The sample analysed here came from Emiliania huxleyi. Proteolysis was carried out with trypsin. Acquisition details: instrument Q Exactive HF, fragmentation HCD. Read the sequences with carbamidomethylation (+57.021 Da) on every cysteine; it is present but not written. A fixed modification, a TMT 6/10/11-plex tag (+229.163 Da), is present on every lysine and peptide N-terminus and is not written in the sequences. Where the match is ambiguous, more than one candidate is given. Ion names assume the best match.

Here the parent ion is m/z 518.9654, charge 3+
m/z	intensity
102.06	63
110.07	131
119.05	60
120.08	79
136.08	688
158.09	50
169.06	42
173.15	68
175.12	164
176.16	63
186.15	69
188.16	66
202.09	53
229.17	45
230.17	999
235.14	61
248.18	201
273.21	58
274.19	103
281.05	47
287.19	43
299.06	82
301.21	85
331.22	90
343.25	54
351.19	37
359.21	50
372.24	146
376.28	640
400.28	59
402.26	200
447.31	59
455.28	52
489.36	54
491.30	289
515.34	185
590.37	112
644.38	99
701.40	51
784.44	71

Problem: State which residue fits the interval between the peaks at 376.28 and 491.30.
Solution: Delta = 115.02; match: aspartate (D) (residue mass 115.03).

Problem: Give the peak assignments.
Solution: 376.28 y1 | 491.30 y2 | 590.37 y3 | 331.22 b1 | 402.26 b2 | 515.34 b3 | 644.38 b4 | 701.40 b5 | 784.44 b6-H2O | 102.06 imm E | 136.08 imm Y | 230.17 whole tag

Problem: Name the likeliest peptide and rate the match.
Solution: TAIEGTYVDK, 0.99